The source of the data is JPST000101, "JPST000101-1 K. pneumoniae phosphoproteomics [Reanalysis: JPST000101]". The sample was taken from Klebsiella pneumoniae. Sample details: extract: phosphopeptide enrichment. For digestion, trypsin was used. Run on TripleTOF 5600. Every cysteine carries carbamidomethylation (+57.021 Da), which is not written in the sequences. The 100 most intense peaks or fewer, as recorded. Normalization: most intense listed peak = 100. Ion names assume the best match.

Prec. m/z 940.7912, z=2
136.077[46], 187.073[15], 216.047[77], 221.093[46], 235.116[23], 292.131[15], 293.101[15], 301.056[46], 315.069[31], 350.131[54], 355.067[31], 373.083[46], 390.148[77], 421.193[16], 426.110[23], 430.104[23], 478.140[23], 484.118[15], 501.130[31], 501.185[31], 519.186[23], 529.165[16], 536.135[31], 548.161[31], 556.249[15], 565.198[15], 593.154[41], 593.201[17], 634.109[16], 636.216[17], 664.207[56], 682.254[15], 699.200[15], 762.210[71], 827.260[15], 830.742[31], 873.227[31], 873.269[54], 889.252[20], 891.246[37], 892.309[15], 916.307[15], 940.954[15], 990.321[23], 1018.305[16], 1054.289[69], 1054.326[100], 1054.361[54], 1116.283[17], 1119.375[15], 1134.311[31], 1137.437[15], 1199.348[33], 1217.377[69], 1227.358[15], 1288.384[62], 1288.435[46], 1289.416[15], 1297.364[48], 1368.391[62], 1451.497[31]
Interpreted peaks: y2 = 390.15, y3 = 519.19, y4 = 762.21, y5 = 891.25, y6 = 1054.33, y7 = 1217.38, y8 = 1288.44, y9 = 1451.50, b2 = 301.06, b3 = 430.10, b4 = 593.15, b5 = 664.21, b6 = 827.26, b7 = 990.32, b8 = 1119.38, Imm-Y = 136.08
Putative peptide: Y(ph)GEYAYYEY(ph)EY(ph)K [probable, 90%]; else YGEY(ph)AYYEY(ph)EY(ph)K [unlikely, 5%]
The site of the modification is ambiguous.
Modifications: phosphorylation on Y1, phosphorylation on Y9 and phosphorylation on Y11; Elemental formula: C80H100N13O34P3; Calculated monoisotopic mass: 1879.5708 Da; Error: -1.6 ppm; Share of listed intensity explained: 36%; Cleavages seen: 9 of 11